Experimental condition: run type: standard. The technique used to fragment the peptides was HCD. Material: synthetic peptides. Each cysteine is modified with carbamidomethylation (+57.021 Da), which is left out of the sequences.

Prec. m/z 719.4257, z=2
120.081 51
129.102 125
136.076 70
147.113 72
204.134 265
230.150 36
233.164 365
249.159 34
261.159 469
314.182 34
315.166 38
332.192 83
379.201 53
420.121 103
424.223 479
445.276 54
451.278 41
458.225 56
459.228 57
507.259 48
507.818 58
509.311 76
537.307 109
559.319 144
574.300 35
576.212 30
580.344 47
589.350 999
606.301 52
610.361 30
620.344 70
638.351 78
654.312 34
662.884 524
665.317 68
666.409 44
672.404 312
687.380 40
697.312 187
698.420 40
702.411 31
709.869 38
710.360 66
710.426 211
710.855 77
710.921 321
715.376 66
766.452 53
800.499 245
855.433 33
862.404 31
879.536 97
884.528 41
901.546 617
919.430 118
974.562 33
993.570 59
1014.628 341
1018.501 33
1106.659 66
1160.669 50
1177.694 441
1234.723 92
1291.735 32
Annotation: immonium F 120.081 | y1-H2O+ 129.102 | immonium Y 136.076 | y1+ 147.113 | y2+ 204.134 | internal TK 230.150 | a2+ 233.164 | b2+ 261.159 | y3-H2O+ 314.182 | y3-NH3+ 315.166 | y3+ 332.192 | b3+ 424.223 | y4+ 445.276 | y8++ 451.278 | y9++ 507.818 | a4+ 509.311 | b4+ 537.307 | y5+ 559.319 | y10-H2O++ 580.344 | y10++ 589.350 | a5+ 610.361 | b5-H2O+ 620.344 | b5+ 638.351 | y11++ 662.884 | y6+ 672.404 | precursor-H2O++ 710.426 | precursor-H2O++ 13C 710.921 | b6+ 766.452 | y7+ 800.499 | b7+ 879.536 | y8+ 901.546 | b8+ 993.570 | y9+ 1014.628 | b9+ 1106.659 | y10-NH3+ 1160.669 | y10+ 1177.694 | b10+ 1234.723 | b11+ 1291.735
Leading candidate: IFYLTKLNLQGK (99%)
Intensity explained: 83%; Cleavages seen: 11 of 11; Observed mass: 1436.837 Da; Order not fixed by the main ion series: none